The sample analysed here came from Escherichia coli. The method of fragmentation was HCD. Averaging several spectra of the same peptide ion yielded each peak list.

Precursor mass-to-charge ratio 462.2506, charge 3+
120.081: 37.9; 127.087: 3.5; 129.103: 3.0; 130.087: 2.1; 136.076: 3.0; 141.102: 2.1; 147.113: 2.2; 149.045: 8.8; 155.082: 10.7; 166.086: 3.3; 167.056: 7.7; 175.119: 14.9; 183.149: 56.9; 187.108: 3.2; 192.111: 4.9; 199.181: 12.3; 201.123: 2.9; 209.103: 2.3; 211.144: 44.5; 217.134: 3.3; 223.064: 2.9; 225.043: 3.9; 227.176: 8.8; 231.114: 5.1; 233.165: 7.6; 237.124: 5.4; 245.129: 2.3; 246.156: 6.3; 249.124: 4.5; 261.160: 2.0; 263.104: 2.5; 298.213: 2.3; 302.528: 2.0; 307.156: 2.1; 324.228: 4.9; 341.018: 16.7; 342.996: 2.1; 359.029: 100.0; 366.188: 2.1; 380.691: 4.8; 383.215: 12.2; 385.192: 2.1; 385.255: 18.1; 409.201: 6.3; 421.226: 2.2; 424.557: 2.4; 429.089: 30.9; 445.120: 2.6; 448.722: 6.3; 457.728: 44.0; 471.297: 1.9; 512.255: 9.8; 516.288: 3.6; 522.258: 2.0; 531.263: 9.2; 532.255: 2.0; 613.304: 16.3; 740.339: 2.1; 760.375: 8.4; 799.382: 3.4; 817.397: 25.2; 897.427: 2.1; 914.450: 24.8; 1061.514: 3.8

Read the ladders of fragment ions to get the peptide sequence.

For precursor m/z 462.2506 and charge 3+: neutral mass 1383.730 Da.

y series (read from the C-terminus; start 19.018, water plus a proton):
y1 175.119: +156.101 = R
y2 246.156: +71.037 = A
y3 383.215: +137.059 = H
y4 512.255: +129.040 = E
y5 613.304: +101.049 = T
y6 760.375: +147.071 = F
y7 817.397: +57.022 = G
y8 914.450: +97.053 = P
y9 1061.514: +147.064 = F
Intact peptide (MH+) less the final y ion: 323.22 = unidentified residues

With a proton (1.007) as the starting point, the b ladder from the N-terminus reads:
b2 211.144: +210.137 = a gap (could be L/I + P, in either order)
b3 324.228: +113.084 = L/I
b4 471.297: +147.069 = F

What the steps support is <210.137>LFPGFTEHAR; they leave the rest open. L is written for L/I.

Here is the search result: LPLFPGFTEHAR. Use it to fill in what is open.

210.137 Da is LP, whose residues add up to 210.137.
Calculated mass 1383.730 Da; observed 1383.730 Da.

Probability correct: 0.99
Matched peaks: 120.081 -> immonium F | 127.087 -> int. PG-CO | 155.082 -> int. PG | 175.119 -> y1+ | 183.149 -> a2+ | 192.111 -> y3++ | 209.103 -> int. HA | 211.144 -> b2+ | 217.134 -> int. FP-CO | 231.114 -> int. FT-H2O | 233.165 -> int. LF-CO | 245.129 -> int. FP | 246.156 -> y2+ | 249.124 -> int. FT | 261.160 -> int. LF | 307.156 -> y5++ | 324.228 -> b3+ | 366.188 -> y3-NH3+ | 380.691 -> y6++ | 383.215 -> y3+ | 409.201 -> y7++ | 424.557 -> y11+++ | 448.722 -> y8-H2O++ | 457.728 -> y8++ | 471.297 -> b4+ | 512.255 -> y4+ | 522.258 -> y9-H2O++ | 531.263 -> y9++ | 613.304 -> y5+ | 760.375 -> y6+ | 799.382 -> y7-H2O+ | 817.397 -> y7+ | 897.427 -> y8-NH3+ | 914.450 -> y8+ | 1061.514 -> y9+